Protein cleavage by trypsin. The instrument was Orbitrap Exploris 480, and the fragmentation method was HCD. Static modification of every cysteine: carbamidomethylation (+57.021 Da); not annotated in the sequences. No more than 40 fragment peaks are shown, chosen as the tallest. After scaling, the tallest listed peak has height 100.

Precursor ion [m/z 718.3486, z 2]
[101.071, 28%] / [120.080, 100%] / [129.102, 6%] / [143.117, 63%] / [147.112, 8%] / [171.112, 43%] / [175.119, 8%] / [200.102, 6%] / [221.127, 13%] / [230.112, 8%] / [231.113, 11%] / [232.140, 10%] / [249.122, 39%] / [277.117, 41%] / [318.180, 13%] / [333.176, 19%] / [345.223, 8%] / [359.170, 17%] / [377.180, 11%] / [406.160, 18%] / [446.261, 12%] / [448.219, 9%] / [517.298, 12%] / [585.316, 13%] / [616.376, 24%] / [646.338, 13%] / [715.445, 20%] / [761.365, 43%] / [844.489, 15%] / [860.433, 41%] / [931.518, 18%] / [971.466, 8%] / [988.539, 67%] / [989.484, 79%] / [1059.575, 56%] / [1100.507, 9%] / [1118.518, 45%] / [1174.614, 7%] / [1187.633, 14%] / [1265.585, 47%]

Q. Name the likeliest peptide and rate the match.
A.
1. AVFEEVDEALGEK, probability 99%

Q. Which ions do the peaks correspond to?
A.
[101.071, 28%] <unknown> / [120.080, 100%] <imm. F> / [129.102, 6%] <y1-H2O> / [143.117, 63%] <a2> / [147.112, 8%] <y1> / [171.112, 43%] <b2> / [175.119, 8%] <unknown> / [200.102, 6%] <unknown> / [221.127, 13%] <unknown> / [230.112, 8%] <unknown> / [231.113, 11%] <unknown> / [232.140, 10%] <unknown> / [249.122, 39%] <FE-CO internal> / [277.117, 41%] <FE internal> / [318.180, 13%] <b3> / [333.176, 19%] <y3> / [345.223, 8%] <unknown> / [359.170, 17%] <unknown> / [377.180, 11%] <unknown> / [406.160, 18%] <FEE internal> / [446.261, 12%] <y4> / [448.219, 9%] <unknown> / [517.298, 12%] <y5> / [585.316, 13%] <unknown> / [616.376, 24%] <unknown> / [646.338, 13%] <y6> / [715.445, 20%] <unknown> / [761.365, 43%] <y7> / [844.489, 15%] <unknown> / [860.433, 41%] <y8> / [931.518, 18%] <unknown> / [971.466, 8%] <y9-H2O> / [988.539, 67%] <unknown> / [989.484, 79%] <y9> / [1059.575, 56%] <unknown> / [1100.507, 9%] <y10-H2O> / [1118.518, 45%] <y10> / [1174.614, 7%] <unknown> / [1187.633, 14%] <unknown> / [1265.585, 47%] <y11>